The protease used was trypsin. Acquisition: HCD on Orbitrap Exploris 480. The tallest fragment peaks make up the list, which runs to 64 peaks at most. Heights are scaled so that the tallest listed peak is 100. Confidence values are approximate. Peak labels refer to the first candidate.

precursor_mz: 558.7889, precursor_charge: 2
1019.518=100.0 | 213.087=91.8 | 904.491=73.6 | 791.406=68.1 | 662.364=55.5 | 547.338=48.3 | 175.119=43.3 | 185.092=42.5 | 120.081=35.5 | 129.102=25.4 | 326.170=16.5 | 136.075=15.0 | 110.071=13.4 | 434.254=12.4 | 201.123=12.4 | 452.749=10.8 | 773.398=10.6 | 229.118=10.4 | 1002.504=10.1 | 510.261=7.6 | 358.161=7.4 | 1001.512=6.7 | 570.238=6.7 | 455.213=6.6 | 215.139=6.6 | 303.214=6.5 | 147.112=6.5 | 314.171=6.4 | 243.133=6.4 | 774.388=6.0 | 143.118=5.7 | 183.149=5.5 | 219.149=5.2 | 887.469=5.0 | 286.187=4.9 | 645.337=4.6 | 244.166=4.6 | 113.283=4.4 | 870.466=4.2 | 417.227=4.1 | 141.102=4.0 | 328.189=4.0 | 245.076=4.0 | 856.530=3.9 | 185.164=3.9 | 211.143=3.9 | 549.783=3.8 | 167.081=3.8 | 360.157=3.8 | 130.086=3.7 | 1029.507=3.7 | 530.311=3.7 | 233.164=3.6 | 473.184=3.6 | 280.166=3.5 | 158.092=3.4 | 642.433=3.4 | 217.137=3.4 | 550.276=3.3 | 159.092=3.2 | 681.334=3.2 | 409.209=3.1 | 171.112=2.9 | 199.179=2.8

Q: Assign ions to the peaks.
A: 158.092 y1-NH3, 175.119 y1, 185.092 a2, 201.123 internal-DL-CO, 213.087 b2, 215.139 internal-LE-CO, 229.118 internal-DL, 243.133 internal-LE, 245.076 internal-ED, 286.187 y2-NH3, 303.214 y2, 326.170 b3, 358.161 internal-DLE, 360.157 internal-DLM, 417.227 y3-NH3, 434.254 y3, 452.749 y7(2+), 455.213 b4, 473.184 internal-DLED, 510.261 y8(2+), 530.311 y4-NH3, 547.338 y4, 549.783 precursor-H2O(2+), 550.276 precursor-NH3(2+), 570.238 b5, 645.337 y5-NH3, 662.364 y5, 773.398 y6-H2O, 791.406 y6, 887.469 y7-NH3, 904.491 y7, 1001.512 y8-H2O, 1019.518 y8

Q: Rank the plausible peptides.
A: PDLEDLMKR (prob. 99%)

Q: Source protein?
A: Glyoxalase domain-containing protein 4 (Glod4, Q9CPV4), residues 212 to 220.